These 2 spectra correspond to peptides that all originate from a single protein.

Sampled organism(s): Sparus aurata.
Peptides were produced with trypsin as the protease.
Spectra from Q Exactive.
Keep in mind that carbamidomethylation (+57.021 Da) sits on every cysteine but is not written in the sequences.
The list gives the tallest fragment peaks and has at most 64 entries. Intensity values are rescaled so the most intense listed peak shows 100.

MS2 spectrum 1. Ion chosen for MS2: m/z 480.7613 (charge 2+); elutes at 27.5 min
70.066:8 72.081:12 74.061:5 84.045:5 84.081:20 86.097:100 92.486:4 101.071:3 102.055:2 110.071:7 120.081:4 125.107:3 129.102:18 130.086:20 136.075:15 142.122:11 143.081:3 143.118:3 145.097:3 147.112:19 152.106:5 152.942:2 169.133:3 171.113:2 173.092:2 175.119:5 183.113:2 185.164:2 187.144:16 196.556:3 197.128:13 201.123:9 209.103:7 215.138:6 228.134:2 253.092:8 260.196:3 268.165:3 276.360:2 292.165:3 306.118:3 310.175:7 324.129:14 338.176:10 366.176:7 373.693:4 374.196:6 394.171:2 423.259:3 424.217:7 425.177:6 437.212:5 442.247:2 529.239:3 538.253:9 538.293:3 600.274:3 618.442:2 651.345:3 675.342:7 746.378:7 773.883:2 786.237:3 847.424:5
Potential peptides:
1) LTAHDIYK	very strong, 99%
Fragment annotation: {"y1": 147.112, "y2": 310.175, "y3": 423.259, "y5": 675.342, "y5++": 338.176, "y6": 746.378, "y6++": 373.693, "y7": 847.424, "y7++": 424.217, "b2": 215.138, "b5": 538.253, "b6": 651.345, "y1-H2O": 129.102, "y1-NH3": 130.086, "y2-H2O": 292.165, "b2-H2O": 197.128, "b3-H2O": 268.165, "a2": 187.144, "TA-CO internal": 145.097, "TA internal": 173.092, "AH internal": 209.103, "HD internal": 253.092, "AHD internal": 324.129, "HDI internal": 366.176, "TAHD internal": 425.177, "AHDI internal": 437.212, "HDIY internal": 529.239, "imm. T": 74.061, "imm. K-NH3": 84.081, "imm. L/I": 86.097, "imm. H": 110.071, "imm. Y": 136.075}

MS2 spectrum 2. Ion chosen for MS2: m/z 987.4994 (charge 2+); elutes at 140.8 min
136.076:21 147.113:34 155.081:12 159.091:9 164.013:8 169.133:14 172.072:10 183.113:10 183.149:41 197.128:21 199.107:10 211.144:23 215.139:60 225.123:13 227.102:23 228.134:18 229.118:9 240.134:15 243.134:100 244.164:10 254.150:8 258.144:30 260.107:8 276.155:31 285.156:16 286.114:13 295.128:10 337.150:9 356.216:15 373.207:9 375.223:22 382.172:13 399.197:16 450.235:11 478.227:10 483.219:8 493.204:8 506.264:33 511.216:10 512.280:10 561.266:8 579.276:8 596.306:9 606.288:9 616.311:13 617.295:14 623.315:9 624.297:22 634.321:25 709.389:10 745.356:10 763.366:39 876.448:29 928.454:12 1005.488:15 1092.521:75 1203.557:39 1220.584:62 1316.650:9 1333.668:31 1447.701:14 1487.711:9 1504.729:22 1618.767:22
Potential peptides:
1) LELNGNLQSELEQMVEK	very strong, 99%
Fragment annotation: {"y1": 147.113, "y2": 276.155, "y3": 375.223, "y4": 506.264, "y5": 634.321, "y6": 763.366, "y7": 876.448, "y8": 1005.488, "y9": 1092.521, "y10": 1220.584, "y11": 1333.668, "y12": 1447.701, "y13": 1504.729, "y14": 1618.767, "b2": 243.134, "b3": 356.216, "y2-H2O": 258.144, "y5-H2O": 616.311, "y5-NH3": 617.295, "y6-H2O": 745.356, "y10-NH3": 1203.557, "y11-NH3": 1316.650, "y13-NH3": 1487.711, "b2-H2O": 225.123, "b6-H2O": 623.315, "b6-NH3": 624.297, "a2": 215.139, "NG internal": 172.072, "LN internal": 228.134, "VE internal": 229.118, "QM internal": 260.107, "LNG internal": 285.156, "NGN internal": 286.114, "LNGN internal": 399.197}

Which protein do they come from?
Fatty acid synthase (FASN, A0A671VFH0).